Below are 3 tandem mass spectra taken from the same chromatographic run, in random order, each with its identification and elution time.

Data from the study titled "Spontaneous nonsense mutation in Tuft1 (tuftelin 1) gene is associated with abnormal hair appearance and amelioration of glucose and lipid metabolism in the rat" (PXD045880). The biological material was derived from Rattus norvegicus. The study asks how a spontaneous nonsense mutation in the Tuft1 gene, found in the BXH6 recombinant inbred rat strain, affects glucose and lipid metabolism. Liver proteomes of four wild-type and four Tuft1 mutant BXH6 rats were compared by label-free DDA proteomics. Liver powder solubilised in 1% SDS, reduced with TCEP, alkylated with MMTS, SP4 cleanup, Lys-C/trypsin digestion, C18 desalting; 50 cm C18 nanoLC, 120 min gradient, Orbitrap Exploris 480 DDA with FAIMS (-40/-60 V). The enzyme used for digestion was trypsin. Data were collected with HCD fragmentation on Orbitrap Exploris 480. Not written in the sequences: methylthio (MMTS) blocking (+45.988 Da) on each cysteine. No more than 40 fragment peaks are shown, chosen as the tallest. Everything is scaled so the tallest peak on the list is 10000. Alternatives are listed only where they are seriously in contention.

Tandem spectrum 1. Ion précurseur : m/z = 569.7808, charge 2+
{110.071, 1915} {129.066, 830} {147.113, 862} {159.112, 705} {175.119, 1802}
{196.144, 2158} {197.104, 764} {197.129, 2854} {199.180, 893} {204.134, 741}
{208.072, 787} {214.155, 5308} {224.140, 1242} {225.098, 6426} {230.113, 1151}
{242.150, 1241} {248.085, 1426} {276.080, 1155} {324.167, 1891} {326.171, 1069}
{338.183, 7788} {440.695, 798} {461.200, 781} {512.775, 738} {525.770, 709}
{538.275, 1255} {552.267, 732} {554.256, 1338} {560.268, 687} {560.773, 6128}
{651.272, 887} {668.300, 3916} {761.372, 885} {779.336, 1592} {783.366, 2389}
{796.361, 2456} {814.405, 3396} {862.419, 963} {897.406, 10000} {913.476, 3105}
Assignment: QITQNTDYR
How sure: 99%
Annotated peaks:
175.119  y1
214.155  a2
224.140  b2-H2O
230.113  int(TQ)
242.150  b2
326.171  b3-NH3
338.183  y2
440.695  y7-NH3^2+
554.256  y4
560.773  parent-H2O^2+
651.272  y5-NH3
668.300  y5
779.336  y6-NH3
783.366  b7-H2O
796.361  y6
897.406  y7
RT: 24.8 min

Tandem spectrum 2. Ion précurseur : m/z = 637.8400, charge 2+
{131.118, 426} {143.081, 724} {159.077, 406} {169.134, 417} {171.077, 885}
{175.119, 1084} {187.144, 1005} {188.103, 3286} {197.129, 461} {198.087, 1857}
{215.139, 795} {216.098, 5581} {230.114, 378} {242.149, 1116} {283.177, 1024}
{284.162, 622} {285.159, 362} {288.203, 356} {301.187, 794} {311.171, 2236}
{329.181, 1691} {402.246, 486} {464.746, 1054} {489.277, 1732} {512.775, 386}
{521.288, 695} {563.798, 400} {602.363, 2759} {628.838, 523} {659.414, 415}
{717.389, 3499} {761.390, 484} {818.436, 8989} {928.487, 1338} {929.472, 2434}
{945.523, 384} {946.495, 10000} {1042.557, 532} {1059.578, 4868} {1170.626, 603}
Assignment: NTLQTDLSNIR
How sure: 99%
Annotated peaks:
175.119  y1
187.144  int(TL-CO)
188.103  a2
197.129  int(TL-H2O)
198.087  b2-H2O
215.139  int(TL)
216.098  b2
230.114  int(QT)
242.149  int(LQ)
288.203  y2
301.187  a3
311.171  b3-H2O
329.181  b3
402.246  y3
464.746  y8-H2O^2+
489.277  y4
521.288  y9-H2O^2+
602.363  y5
628.838  parent-H2O^2+
717.389  y6
818.436  y7
928.487  y8-H2O
929.472  y8-NH3
946.495  y8
1042.557  y9-NH3
1059.578  y9
RT: 58.0 min

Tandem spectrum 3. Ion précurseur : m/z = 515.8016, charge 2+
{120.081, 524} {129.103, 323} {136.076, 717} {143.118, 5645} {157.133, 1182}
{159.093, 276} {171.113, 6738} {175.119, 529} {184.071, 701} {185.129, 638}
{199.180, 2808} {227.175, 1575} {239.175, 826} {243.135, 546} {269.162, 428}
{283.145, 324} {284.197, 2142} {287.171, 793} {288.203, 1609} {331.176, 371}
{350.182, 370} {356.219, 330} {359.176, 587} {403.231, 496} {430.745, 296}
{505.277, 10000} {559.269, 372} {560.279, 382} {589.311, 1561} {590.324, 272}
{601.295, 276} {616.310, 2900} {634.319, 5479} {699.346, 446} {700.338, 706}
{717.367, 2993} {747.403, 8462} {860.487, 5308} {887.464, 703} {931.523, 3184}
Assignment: VAIIEPGGFK
How sure: 99%
Annotated peaks:
120.081  immonium F
129.103  y1-H2O
143.118  a2
157.133  int(AI-CO)
171.113  b2
185.129  int(AI)
199.180  int(II-CO)
227.175  int(II)
243.135  int(IE)
284.197  b3
356.219  int(IIE)
430.745  y8^2+
505.277  y5
616.310  y6-H2O
634.319  y6
747.403  y7
860.487  y8
931.523  y9
RT: 63.3 min